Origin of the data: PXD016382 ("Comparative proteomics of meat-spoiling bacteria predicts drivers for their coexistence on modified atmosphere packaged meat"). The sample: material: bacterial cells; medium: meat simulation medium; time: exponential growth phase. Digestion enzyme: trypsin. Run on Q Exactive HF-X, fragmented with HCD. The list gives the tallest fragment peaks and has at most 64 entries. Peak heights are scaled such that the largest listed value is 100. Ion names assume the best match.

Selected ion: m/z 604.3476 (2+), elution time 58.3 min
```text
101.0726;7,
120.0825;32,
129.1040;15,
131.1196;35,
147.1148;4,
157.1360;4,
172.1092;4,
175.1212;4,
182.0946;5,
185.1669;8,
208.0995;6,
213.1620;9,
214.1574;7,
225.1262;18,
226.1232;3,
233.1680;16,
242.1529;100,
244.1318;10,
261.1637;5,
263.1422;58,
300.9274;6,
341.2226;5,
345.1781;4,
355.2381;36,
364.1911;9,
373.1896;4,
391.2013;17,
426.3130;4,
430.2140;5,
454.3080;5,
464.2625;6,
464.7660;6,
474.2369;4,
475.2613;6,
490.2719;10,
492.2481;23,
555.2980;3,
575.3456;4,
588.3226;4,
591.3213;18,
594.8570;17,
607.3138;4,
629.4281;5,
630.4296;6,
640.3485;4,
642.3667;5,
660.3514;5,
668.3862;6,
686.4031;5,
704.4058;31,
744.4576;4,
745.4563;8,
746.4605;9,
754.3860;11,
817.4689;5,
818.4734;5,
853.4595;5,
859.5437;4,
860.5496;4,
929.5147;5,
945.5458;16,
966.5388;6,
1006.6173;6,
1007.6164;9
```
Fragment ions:
y2 +PF	263.1422
y3 +T	364.1911
y5 +DK	607.3138
y6 +F	754.3860
y7 +V	853.4595
y8 +L	966.5388
b2 +LQ	242.1529
b3 +L	355.2381
b4 +V	454.3080
b8	945.5458
y4-NH3	475.2613
b2-NH3	225.1262
b8-NH3^2+	464.7660
a2	214.1574
a4	426.3130
internal LV-CO	185.1669
internal LV	213.1620
internal DK	244.1318
internal QLV	341.2226
internal DKT	345.1781
internal FDK	391.2013
internal VFDK	490.2719
internal FDKT	492.2481
imm. Q	101.0726
imm. F	120.0825
Call: LQLVFDKTPF
Posterior probability: 0.99
Other candidates: none in contention
Mods: none
Elemental formula: C59H90N12O15
Precursor mass error: +13.1 ppm
Intensity explained: 59%
Cleavages seen: 6 of 9
Specificity: one end was not made by the enzyme
Order taken from the database: L1-Q2, D6-K7, P9-F10